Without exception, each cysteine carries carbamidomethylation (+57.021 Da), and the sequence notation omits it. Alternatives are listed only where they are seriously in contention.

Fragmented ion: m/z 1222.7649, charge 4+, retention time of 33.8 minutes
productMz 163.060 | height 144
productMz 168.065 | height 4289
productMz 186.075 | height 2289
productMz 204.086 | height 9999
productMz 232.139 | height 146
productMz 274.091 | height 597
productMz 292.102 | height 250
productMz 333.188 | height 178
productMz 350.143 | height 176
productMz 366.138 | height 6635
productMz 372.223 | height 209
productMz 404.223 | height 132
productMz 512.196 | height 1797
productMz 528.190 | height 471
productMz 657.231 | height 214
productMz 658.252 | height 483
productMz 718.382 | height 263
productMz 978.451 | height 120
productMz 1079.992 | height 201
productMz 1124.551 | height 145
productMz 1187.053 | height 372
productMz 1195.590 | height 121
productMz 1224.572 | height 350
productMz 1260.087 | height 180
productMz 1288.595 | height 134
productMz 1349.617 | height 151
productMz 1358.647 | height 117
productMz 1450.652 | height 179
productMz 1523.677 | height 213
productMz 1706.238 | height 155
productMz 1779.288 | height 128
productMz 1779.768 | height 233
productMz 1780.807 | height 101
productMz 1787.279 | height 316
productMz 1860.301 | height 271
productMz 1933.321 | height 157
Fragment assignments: y2 = 232.14; y3 = 333.19; y4 = 404.22; y7 = 718.38; y10 = 1124.55; y11 = 1195.59; y12 = 1358.65; y18++ = 978.45; HexNAc-2H2O = 168.07; HexNAc-H2O = 186.08; HexNAc = 204.09; NeuAc-H2O = 274.09; NeuAc = 292.10; HexHexNAc = 366.14; HexHexNAcFuc = 512.20; Hex2HexNAc = 528.19; HexHexNAcNeuAc = 657.23; Y1++ = 1187.05; Y1+Fuc++ = 1260.09; Y2++ = 1288.60; Y4++ = 1450.65
Shortlist:
1. ITPNNN[Glycan:HexNAc5Hex6Fuc1NeuAc2]GTYACFVSNLATGR at M+2 (0.90)
PTMs: an N-glycan of composition HexNAc5Hex6Fuc1NeuAc2 on N6
Elemental formula: C196H313N35O106S
Calculated monoisotopic mass: 4884.9899 Da
Matched intensity: 90%
Bonds covered: 8 of 19
Precursor neutral mass: 4887.030 Da (M+2 peak)
Order not shown by the fragments: I1-T2, P3-T8, C11-V13, S14-L16, G19-R20

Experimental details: Proteolysis was carried out with trypsin. Method used for fragmentation: HCD.